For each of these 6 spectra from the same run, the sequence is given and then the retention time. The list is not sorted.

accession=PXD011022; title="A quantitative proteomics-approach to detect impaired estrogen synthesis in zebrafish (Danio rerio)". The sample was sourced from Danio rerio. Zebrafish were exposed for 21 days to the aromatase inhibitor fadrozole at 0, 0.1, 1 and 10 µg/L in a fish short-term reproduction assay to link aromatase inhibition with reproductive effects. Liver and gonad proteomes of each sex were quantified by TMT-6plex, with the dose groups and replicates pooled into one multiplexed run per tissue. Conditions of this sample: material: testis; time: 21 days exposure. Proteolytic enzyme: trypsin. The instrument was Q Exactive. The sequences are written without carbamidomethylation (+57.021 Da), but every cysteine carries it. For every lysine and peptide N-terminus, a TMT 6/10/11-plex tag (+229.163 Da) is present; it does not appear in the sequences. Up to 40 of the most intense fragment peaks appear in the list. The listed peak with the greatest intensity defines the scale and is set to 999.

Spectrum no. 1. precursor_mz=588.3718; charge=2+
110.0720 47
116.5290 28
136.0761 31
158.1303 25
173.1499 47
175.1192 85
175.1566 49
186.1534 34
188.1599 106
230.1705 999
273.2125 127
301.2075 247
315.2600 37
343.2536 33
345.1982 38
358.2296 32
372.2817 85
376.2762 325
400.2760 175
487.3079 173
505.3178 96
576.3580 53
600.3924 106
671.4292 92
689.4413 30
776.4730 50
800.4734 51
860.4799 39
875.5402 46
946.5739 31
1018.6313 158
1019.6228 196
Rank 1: AVSLAEK
Match confidence: 90%
Also possible: AVSIAEK (prob. 10%)
Assigned peaks for the leading candidate: tag ion 230.1705 | a1 273.2125 | b1 301.2075 | a2 372.2817 | y1 376.2762 | b2 400.2760 | b3 487.3079 | y2 505.3178 | y3 576.3580 | b4 600.3924 | b5 671.4292 | y4 689.4413 | y5 776.4730 | b6 800.4734 | y6 875.5402
Eluted at 20.9 min

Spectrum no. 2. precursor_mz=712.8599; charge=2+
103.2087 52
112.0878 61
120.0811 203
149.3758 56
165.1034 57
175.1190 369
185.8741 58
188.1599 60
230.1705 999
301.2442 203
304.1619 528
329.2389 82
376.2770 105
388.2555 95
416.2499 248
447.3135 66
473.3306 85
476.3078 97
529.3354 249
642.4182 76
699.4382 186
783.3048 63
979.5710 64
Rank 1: WLIGFCDER
Match confidence: 99%
Assigned peaks: imm(R-17) 112.0878 | imm(F) 120.0811 | y1 175.1190 | tag ion 230.1705 | y2 304.1619 | a1 388.2555 | b1 416.2499 | b2 529.3354 | b3 642.4182 | b4 699.4382 | y6 783.3048
Eluted at 82.9 min

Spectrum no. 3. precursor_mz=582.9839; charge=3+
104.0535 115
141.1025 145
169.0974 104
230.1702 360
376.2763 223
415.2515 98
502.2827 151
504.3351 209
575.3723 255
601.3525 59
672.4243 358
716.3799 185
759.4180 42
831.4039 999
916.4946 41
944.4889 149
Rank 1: GQSVDDLMPAQK
Match confidence: 99%
Assigned peaks: imm(M) 104.0535 | int. PA-28 141.1025 | int. PA 169.0974 | tag ion 230.1702 | y1 376.2763 | b2 415.2515 | b3 502.2827 | y2 504.3351 | y3 575.3723 | b4 601.3525 | y4 672.4243 | b5 716.3799 | b6 831.4039 | a7 916.4946 | b7 944.4889
Eluted at 30.0 min

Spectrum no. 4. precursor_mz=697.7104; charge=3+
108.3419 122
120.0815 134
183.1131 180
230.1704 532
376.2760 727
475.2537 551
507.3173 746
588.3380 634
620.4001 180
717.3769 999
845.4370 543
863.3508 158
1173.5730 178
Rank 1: MNLEQVNDAINLMK
Match confidence: 99%
Assigned peaks: tag ion 230.1704 | y1 376.2760 | b2 475.2537 | y2 507.3173 | b3 588.3380 | y3 620.4001 | b4 717.3769 | b5 845.4370 | b8 1173.5730
Eluted at 94.1 min

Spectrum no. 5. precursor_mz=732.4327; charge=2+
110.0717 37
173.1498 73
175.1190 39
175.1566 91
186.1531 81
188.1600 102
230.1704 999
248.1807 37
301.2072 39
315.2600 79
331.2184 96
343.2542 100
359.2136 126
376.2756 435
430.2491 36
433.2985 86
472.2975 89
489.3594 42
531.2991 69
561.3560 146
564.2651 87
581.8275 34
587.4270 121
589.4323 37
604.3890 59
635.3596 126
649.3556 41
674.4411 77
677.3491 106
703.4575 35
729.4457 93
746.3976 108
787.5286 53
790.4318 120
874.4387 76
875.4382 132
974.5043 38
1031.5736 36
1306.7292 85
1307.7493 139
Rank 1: CSSILIQGK
Match confidence: 99%
Assigned peaks: tag ion 230.1704 | y1 376.2756 | y2 433.2985 | y3 561.3560 | b3 564.2651 | a4 649.3556 | y4 674.4411 | b4 677.3491 | y5 787.5286 | b5 790.4318 | b7 1031.5736
Eluted at 26.8 min

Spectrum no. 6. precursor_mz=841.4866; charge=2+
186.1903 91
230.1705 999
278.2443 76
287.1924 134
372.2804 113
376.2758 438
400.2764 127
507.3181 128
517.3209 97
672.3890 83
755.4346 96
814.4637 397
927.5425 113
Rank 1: GLNTGAALTFMK
Match confidence: 99%
Assigned peaks: tag ion 230.1705 | b1 287.1924 | a2 372.2804 | y1 376.2758 | b2 400.2764 | y2 507.3181 | b5 672.3890 | y4 755.4346 | b7 814.4637 | b8 927.5425
Eluted at 65.4 min